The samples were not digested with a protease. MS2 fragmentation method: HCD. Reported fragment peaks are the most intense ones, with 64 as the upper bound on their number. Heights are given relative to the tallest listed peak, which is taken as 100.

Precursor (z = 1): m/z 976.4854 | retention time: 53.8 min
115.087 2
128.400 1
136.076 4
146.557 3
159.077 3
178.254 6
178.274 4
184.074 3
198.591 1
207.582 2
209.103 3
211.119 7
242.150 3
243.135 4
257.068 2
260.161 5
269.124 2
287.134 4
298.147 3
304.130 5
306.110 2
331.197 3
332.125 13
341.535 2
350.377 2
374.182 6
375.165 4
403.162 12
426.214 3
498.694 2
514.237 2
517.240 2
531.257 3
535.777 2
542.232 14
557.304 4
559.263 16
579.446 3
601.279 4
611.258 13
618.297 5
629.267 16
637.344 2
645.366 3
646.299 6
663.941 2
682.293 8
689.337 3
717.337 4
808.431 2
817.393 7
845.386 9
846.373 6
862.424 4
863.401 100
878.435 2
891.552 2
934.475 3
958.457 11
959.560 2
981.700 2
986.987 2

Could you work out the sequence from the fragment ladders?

The neutral mass calculated from the precursor m/z 976.4854 and charge 1+ is 975.478 Da.

y series | from C-terminus | start H2O + H+ (19.018):
y2 260.161: +241.143 = a gap that may be L/I + Q (this step gives no order)
y3 331.197: +71.036 = A
y 645.366: +314.169 = a gap that may be K + W (this step gives no order)
y 808.431: +163.065 = Y
Between the last y ion and the whole peptide (MH+): 168.05 = a gap, left open

The b series is read from the N-terminus and starts from a proton (1.007):
b 332.125: +331.118 = a gap, left open
b 403.162: +71.037 = A
b 559.263: +156.101 = R
b 646.299: +87.036 = S
b 717.337: +71.038 = A
b 845.386: +128.049 = Q
Remaining mass between the last b ion and MH+ - H2O: 113.09 = L/I

Reading, N- to C-terminus: <gap 168.05>YARSAQL (unresolved stretches are given as masses). L is written for L/I.

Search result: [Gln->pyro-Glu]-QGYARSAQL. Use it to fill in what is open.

- [Gln->pyro-Glu]-QG: calculated 168.053, observed 168.05
Its calculated mass is 975.477 Da, and the precursor gives 975.478.

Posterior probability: 99%
Assigned peaks:
m/z 136.076: imm. Y
m/z 242.150: y2-18
m/z 260.161: y2
m/z 269.124: int. SAQ-18
m/z 287.134: int. SAQ
m/z 304.130: a3
m/z 331.197: y3
m/z 332.125: b3
m/z 375.165: a4
m/z 403.162: b4
m/z 542.232: b5-17
m/z 557.304: y5-17
m/z 559.263: b5
m/z 618.297: a6
m/z 629.267: b6-17
m/z 645.366: y6
m/z 646.299: b6
m/z 689.337: a7
m/z 717.337: b7
m/z 808.431: y7
m/z 817.393: a8
m/z 845.386: b8
m/z 958.457: precursor-18